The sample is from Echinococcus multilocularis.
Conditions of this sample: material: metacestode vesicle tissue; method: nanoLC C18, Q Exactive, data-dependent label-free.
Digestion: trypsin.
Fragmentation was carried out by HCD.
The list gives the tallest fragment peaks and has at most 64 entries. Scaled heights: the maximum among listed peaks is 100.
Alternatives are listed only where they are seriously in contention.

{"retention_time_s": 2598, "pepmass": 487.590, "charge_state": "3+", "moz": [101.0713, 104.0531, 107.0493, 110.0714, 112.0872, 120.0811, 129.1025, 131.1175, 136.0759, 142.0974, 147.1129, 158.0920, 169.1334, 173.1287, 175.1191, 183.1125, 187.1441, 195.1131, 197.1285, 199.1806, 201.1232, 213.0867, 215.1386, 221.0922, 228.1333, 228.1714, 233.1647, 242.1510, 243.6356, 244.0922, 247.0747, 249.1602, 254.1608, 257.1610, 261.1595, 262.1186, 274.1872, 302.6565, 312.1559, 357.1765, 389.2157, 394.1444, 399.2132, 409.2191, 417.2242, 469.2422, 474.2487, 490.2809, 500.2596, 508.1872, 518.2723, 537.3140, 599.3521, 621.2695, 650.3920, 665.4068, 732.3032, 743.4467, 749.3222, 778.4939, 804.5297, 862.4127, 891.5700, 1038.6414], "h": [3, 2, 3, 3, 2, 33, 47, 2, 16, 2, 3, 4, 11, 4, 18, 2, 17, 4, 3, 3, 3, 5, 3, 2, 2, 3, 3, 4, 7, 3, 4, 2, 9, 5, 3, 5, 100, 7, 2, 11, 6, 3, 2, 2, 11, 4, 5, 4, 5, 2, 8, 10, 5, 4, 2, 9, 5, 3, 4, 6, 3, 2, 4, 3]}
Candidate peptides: {"LQDMFNLLPDVR": "99%"}
Elemental formula: C65H105N17O19S; Calculated mass: 1459.7493 Da; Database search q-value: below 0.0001; Protein: 26S proteasome non ATPase regulatory subunit 7 (EmuJ_000687300, A0A068Y4B6); Species: Echinococcus multilocularis; Residues whose order the peaks leave open: L1-Q2, M4-N6
Ions assigned:
- y1, 175.1191
- y2, 274.1872
- y3, 389.2157
- y3 2+, 195.1131
- y4 2+, 243.6356
- y5, 599.3521
- b2, 242.1510
- b3, 357.1765
- b6, 749.3222
- b7, 862.4127
- y1-NH3, 158.0920
- y2-NH3, 257.1610
- y4-NH3, 469.2422
- b6-NH3, 732.3032
- internal-PD, 213.0867
- internal-NL, 228.1333
- internal-QD, 244.0922
- internal-DM, 247.0747
- internal-FN, 262.1186
- internal-PDV, 312.1559
- internal-DMF, 394.1444
- internal-DMFN, 508.1872
- immonium Q, 101.0713
- immonium M, 104.0531
- immonium R-NH3, 112.0872
- immonium F, 120.0811